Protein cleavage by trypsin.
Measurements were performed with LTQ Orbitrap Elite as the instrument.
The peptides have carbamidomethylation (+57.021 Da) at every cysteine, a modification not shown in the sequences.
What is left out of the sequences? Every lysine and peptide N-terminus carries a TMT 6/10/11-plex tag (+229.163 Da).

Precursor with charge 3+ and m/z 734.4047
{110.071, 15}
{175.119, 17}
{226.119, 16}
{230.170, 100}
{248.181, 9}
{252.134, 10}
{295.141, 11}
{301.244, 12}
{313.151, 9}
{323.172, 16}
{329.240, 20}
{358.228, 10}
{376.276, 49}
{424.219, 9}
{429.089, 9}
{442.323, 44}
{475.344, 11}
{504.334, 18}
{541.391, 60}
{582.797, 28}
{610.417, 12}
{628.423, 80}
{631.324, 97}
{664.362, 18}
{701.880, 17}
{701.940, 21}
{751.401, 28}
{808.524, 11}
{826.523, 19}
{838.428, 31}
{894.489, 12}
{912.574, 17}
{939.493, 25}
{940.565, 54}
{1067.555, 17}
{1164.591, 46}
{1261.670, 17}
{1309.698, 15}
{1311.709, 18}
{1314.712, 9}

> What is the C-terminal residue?
K, that is, lysine.

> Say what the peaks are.
y1 +K (376.276); y2 +Q (504.334); y3 +C (664.362); y4 +S (751.401); y5 +S (838.428); y9 (1164.591); y9++ (582.797); y10++ +P (631.324); b1 +V (329.240); b2 +L (442.323); b3 +V (541.391); b4 +S (628.423); b6 +PT (826.523); b7 +N (940.565); b4-H2O (610.417); a1 (301.244); a7 (912.574); internal PGA (226.119); internal PPG (252.134); internal PTN-H2O (295.141); internal PTN (313.151); internal PPGA (323.172); internal PPGAT (424.219); cleaved tag (230.170)

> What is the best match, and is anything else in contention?
VLVSPTNPPGATSSCQK [99%]

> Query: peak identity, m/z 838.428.
Ion y5 is the peak at m/z 838.428: the last 5 residues (SSCQK), charge 1+.

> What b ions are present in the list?
b1, b2, b3, b4, b6 and b7.